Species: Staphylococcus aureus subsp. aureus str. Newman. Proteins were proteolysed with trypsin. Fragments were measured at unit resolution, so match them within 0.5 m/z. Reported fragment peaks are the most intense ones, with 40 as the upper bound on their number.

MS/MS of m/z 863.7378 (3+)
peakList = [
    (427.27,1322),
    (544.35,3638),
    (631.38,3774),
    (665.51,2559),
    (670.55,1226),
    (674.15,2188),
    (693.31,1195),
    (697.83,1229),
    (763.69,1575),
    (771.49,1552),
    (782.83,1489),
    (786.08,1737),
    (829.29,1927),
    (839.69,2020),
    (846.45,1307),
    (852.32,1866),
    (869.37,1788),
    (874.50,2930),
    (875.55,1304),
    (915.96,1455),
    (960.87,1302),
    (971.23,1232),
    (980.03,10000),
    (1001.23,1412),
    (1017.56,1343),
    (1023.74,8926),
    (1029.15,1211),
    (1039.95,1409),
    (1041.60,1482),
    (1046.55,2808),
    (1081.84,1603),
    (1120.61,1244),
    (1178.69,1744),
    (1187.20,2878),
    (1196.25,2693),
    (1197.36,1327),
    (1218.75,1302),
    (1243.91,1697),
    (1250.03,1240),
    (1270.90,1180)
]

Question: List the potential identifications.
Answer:
- VVEVNEELEDSPEFVNESPYEK(+8), probability 0.99

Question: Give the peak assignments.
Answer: b4+ (427.27) | y4+ (544.35) | y5+ (631.38) | y11++ (674.15) | a7+ (771.49) | y14++ (839.69) | y7+ (874.50) | y7+ isotope (875.55) | y16++ (960.87) | b17-H2O++ (971.23) | b17++ (980.03) | b18++ (1023.74) | b9+ (1041.60) | y9+ (1120.61) | y20-H2O++ (1187.20) | y20++ (1196.25)

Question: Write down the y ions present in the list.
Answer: y4, y5, y7, y9, y11, y14, y16 and y20.

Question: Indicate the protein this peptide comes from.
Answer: Glycine cleavage system H protein (gcvH, A6QFB6), residues 76 to 97.